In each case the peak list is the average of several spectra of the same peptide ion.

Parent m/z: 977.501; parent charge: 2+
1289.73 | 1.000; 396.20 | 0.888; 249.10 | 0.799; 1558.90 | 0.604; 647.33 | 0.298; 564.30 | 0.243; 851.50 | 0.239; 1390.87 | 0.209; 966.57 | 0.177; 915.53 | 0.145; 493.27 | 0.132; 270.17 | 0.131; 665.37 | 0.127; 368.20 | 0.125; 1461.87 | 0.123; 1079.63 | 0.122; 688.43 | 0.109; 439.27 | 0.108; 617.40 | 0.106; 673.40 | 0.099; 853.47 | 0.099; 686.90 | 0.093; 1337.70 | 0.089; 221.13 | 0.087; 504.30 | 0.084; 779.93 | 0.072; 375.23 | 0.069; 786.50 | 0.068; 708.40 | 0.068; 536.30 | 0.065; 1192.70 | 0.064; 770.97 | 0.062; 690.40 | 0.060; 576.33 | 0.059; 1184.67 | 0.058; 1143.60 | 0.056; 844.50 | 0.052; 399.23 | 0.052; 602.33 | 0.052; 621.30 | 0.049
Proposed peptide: Q[Gln->pyro-Glu]HFPATPLLDYALEVEK
Reliability: 99%
Modified residues: cyclisation to pyroglutamate on Q1 | Formula: C92H136N20O27 | Matched intensity: 86% | Cleavages seen: 13 of 16 | From protein: ATP-citrate synthase (Acly, P16638) | Location: 995-1011 | Protein's organism: Rattus norvegicus
Ion assignments:
1289.73 | 1.000 (y11); 396.20 | 0.888 (b3); 249.10 | 0.799 (b2); 1558.90 | 0.604 (y14); 647.33 | 0.298 (b6-H2O); 564.30 | 0.243 (b5); 851.50 | 0.239 (y7); 1390.87 | 0.209 (y12); 966.57 | 0.177 (y8); 915.53 | 0.145 (unknown); 493.27 | 0.132 (b4); 270.17 | 0.131 (unknown); 665.37 | 0.127 (b6); 368.20 | 0.125 (a3); 1461.87 | 0.123 (y13); 1079.63 | 0.122 (y9); 688.43 | 0.109 (y6); 439.27 | 0.108 (unknown); 617.40 | 0.106 (y5); 673.40 | 0.099 (unknown); 853.47 | 0.099 (y15(2+)); 686.90 | 0.093 (y12-H2O(2+)); 1337.70 | 0.089 (b12); 221.13 | 0.087 (a2); 504.30 | 0.084 (y4); 779.93 | 0.072 (y14(2+)); 375.23 | 0.069 (y3); 786.50 | 0.068 (unknown); 708.40 | 0.068 (unknown); 536.30 | 0.065 (a5); 1192.70 | 0.064 (y10); 770.97 | 0.062 (y14-H2O(2+)); 690.40 | 0.060 (unknown); 576.33 | 0.059 (unknown); 1184.67 | 0.058 (unknown); 1143.60 | 0.056 (unknown); 844.50 | 0.052 (y15-H2O(2+)); 399.23 | 0.052 (unknown); 602.33 | 0.052 (unknown); 621.30 | 0.049 (unknown)

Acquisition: Sample from Rattus norvegicus. The fragmentation method was CID. Expect fragment mass errors of up to 0.5 m/z.